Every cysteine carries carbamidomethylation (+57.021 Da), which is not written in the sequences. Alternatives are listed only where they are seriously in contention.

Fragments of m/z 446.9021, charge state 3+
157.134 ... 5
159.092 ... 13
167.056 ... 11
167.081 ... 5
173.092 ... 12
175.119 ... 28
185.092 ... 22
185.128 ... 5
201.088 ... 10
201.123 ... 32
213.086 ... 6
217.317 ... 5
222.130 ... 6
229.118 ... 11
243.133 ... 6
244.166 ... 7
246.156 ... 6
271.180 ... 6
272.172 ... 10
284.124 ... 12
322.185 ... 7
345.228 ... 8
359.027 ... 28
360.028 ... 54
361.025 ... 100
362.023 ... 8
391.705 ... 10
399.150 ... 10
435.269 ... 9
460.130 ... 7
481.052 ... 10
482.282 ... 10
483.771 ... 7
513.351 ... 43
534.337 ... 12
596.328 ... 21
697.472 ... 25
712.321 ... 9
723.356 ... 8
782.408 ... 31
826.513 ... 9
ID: SGVEALWNHVAR [99%]
Modified residues: none
Monoisotopic mass: 1337.6840 Da
Mass error: +0.3 ppm
Intensity explained: 21%
Bonds covered: 7 of 11
Species: Pseudomonas aeruginosa
Residues whose order the peaks leave open: S1-E4, A5-L6
Matched peaks:
175.119,y1
246.156,y2
345.228,y3
482.282,y4
596.328,y5
782.408,y6
391.705,y6^2
483.771,y8^2
159.092,immonium W

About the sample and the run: The sample was prepared from Pseudomonas aeruginosa PAO1. enzyme=trypsin. Run on Q Exactive.